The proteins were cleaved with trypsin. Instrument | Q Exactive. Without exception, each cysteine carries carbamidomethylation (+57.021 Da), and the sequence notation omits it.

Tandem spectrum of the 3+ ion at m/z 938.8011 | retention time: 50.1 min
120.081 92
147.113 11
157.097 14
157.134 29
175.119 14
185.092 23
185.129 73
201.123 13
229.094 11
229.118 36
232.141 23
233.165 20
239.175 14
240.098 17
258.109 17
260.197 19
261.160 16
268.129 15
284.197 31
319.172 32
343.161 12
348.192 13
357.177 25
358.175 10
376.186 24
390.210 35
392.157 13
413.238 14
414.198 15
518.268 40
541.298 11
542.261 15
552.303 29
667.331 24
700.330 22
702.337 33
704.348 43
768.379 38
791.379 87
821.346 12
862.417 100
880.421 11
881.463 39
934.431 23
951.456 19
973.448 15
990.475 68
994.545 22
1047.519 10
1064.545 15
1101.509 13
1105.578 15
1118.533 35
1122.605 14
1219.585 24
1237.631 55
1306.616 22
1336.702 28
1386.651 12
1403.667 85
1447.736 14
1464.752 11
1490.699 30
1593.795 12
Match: IDFLNNYALFLSPSTQQASWQASGR - secure, 99%
Modifications: none
Chemical formula: C127H188N34O39
Explained intensity: 71%
Bond coverage: 19 of 24
Neutral mass: 2813.381 Da
Residues whose order the peaks leave open: I1-D2, L4-Y7, F10-L11
Peak labels:
* 120.081 = imm(F)
* 157.097 = int(SP-CO)
* 157.134 = int(AL-CO)
* 175.119 = y1
* 185.092 = int(SP)
* 185.129 = int(AL)
* 201.123 = a2
* 229.094 = int(NN)
* 229.118 = b2
* 232.141 = y2
* 233.165 = int(FL-CO)
* 261.160 = int(FL)
* 319.172 = y3
* 348.192 = a3
* 358.175 = b3-H2O
* 376.186 = b3
* 390.210 = y4
* 392.157 = int(NNY)
* 414.198 = int(PSTQ)
* 518.268 = y5
* 542.261 = int(PSTQQ)
* 700.330 = b6-NH3
* 702.337 = y13++
* 704.348 = y6
* 791.379 = y7
* 862.417 = y8
* 880.421 = b7
* 934.431 = b8-NH3
* 951.456 = b8
* 973.448 = y9-NH3
* 990.475 = y9
* 1047.519 = b9-NH3
* 1064.545 = b9
* 1101.509 = y10-NH3
* 1118.533 = y10
* 1219.585 = y11
* 1306.616 = y12
* 1386.651 = y13-NH3
* 1403.667 = y13
* 1490.699 = y14